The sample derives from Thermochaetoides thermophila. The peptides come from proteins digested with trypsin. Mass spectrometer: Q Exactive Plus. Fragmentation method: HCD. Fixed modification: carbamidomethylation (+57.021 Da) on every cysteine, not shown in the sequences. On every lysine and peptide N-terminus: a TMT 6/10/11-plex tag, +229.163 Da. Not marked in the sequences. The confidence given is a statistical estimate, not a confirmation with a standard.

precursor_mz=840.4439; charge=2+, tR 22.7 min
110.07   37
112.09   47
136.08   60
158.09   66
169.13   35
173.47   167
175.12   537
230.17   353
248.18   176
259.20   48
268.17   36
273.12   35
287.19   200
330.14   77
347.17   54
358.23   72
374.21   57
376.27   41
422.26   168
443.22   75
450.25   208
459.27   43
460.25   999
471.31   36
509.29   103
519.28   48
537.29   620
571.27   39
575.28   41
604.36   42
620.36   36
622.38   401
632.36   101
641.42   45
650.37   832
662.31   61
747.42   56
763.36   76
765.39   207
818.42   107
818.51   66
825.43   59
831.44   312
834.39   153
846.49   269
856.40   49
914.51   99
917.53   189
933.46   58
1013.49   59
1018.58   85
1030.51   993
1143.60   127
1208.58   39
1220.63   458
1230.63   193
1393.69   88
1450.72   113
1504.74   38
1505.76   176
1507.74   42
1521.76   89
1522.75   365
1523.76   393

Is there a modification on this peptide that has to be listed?
No reportable modification.

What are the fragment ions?
immonium R-NH3 (112.09), immonium Y (136.08), y1-NH3+ (158.09), y1+ (175.12), whole tag (230.17), a1+ (259.20), PVA internal (268.17), y2-NH3+ (273.12), b1+ (287.19), y3-NH3+ (330.14), y3+ (347.17), a2+ (422.26), y4-NH3+ (443.22), b2+ (450.25), y4+ (460.25), a3+ (509.29), b3-H2O+ (519.28), b3+ (537.29), PVATSD internal (571.27), y5+ (575.28), a4+ (622.38), b4-H2O+ (632.36), b4+ (650.37), y6+ (662.31), b5+ (747.42), y7+ (763.36), precursor-H2O++ (831.44), y8+ (834.39), b6+ (846.49), b7+ (917.53), y9+ (933.46), y10-NH3+ (1013.49), b8+ (1018.58), y10+ (1030.51), y11+ (1143.60), b10+ (1220.63), y12+ (1230.63), y13+ (1393.69), b13+ (1505.76)

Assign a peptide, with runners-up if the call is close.
GYSLPVATSDLGDR
Reliability: 99%

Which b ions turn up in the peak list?
b1, b2, b3, b4, b5, b6, b7, b8, b10 and b13.

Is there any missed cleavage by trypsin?
Count: 0.